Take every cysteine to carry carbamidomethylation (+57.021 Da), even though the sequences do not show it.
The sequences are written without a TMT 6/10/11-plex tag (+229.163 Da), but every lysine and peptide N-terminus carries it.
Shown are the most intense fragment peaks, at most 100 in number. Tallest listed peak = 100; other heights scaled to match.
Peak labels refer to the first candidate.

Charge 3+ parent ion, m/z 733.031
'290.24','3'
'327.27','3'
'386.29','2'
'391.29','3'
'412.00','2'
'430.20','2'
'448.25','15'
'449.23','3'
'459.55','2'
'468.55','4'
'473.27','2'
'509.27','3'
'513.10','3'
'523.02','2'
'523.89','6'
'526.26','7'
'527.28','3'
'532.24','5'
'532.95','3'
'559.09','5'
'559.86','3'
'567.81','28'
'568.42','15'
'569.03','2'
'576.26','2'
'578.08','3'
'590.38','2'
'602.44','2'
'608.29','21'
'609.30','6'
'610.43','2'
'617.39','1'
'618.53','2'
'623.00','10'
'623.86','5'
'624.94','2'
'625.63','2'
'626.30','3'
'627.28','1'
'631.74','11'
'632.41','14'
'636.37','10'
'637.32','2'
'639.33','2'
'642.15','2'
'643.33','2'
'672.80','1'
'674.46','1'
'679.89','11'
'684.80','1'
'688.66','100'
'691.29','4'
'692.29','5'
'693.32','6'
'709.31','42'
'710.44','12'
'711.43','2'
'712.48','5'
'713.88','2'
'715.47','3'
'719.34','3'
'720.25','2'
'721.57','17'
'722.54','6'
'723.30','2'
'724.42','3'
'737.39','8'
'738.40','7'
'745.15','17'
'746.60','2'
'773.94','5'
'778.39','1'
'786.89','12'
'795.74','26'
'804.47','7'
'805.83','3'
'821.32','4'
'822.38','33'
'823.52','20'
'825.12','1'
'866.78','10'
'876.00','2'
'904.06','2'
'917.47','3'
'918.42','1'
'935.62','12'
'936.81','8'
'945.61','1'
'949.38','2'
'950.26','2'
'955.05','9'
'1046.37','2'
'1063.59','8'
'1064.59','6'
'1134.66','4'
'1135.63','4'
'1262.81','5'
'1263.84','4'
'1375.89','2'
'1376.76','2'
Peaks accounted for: 290.24 (y2 +DR) | 391.29 (y3 +T) | 448.25 (y4 +G) | 608.29 (y5 +C) | 709.31 (y6 +T) | 822.38 (y7 +L) | 935.62 (y8 +I) | 386.29 (b2 +GV) | 473.27 (b3 +S) | 636.37 (b4 +Y) | 737.39 (b5 +T) | 631.74 (b10(2+)) | 688.66 (b11(2+) +I) | 745.15 (b12(2+) +L) | 795.74 (b13(2+) +T) | 904.06 (b15(2+) +CG) | 430.20 (y4-H2O) | 691.29 (y6-H2O) | 692.29 (y6-NH3) | 804.47 (y7-H2O) | 917.47 (y8-H2O) | 623.00 (b10-H2O(2+)) | 567.81 (y10(2+) or b9(2+)) | 786.89 (b13-H2O(2+) or b13-NH3(2+)) | 449.23 (y4 iso1) | 609.30 (y5 iso1) | 637.32 (b4 iso1) | 710.44 (y6 iso1) | 823.52 (y7 iso1) | 918.42 (y8-H2O iso1) | 936.81 (y8 iso1)
Top hit: GVSYTPDNAQILTCGTDR (99%)
Molecular formula: C89[13C]4H150N25[15N]O33S
Calculated mass: 2196.0684 Da
Share of listed intensity explained: 62%
Protein: Cilia- and flagella-associated protein 52 (PAPYR_7297, A0ABQ8UDE3)
Protein positions: 597-614
Protein's organism: Paratrimastix pyriformis
Order not shown by the fragments: G1-V2, P6-Q10, D17-R18

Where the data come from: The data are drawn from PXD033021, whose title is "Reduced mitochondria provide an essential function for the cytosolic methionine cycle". organism=Paratrimastix pyriformis. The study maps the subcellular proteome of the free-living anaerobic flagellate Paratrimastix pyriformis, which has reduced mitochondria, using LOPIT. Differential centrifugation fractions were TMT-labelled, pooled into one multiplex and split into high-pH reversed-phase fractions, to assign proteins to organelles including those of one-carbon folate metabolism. The sample: material: cells; tmt channels: differential centrifugation subcellular fractions (LOPIT). Digest: trypsin. How were the spectra acquired? On Orbitrap Fusion, using CID. Fragment m/z values are accurate only to about 0.5.